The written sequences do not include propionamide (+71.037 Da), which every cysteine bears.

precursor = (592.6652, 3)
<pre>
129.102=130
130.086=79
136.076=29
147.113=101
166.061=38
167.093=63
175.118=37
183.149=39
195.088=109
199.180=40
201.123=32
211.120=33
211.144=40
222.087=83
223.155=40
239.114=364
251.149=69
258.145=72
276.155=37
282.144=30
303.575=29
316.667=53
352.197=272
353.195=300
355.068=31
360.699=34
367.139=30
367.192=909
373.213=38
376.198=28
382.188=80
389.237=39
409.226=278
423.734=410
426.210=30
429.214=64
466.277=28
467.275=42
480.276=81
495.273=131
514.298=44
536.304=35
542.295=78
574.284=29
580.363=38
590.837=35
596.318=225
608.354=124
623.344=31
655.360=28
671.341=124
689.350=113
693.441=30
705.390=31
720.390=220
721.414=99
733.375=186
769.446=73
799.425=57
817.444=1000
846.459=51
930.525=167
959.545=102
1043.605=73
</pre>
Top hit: THLPFHLLPPSFLEK 99%
Chemical formula: C87H130N20O20
Monoisotopic mass: 1774.9770 Da
Mass error: -1.8 ppm
Bond coverage: 12 of 14
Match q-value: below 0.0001
Protein match: Sulfotransferase (LOC100300896, A0AAA9RW31)
Protein's organism: Bos taurus
Precursor neutral mass: 1774.974 Da
Order taken from the database: T1-H2, P4-F5
Marked peaks: 147.113 (y1), 276.155 (y2), 389.237 (y3), 536.304 (y4), 623.344 (y5), 720.390 (y6), 360.699 (y6 2+), 817.444 (y7), 409.226 (y7 2+), 930.525 (y8), 1043.605 (y9), 590.837 (y10 2+), 769.446 (y13 2+), 239.114 (b2), 352.197 (b3), 596.318 (b5), 733.375 (b6), 367.192 (b6 2+), 846.459 (b7), 423.734 (b7 2+), 959.545 (b8), 480.276 (b8 2+), 129.102 (y1-H2O), 130.086 (y1-NH3), 258.145 (y2-H2O), 799.425 (y7-H2O), 211.120 (a2), 183.149 (internal LP-CO), 211.144 (internal LP), 223.155 (internal HL-CO), 251.149 (internal HL), 282.144 (internal PPS), 382.188 (internal PFH), 429.214 (internal PPSF), 495.273 (internal HLPF), 542.295 (internal PPSFL), 574.284 (internal PSFLE), 608.354 (internal PFHLL), 671.341 (internal PPSFLE)

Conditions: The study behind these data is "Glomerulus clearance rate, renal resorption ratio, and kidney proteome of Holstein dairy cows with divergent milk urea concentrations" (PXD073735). The sample was obtained from Bos taurus. Sample conditions: strain: German Holstein; material: kidney cortex and medulla; medium: total mixed ration, 15% crude protein. Enzyme used for proteolysis: trypsin. Mass spectrometer: Q Exactive HF.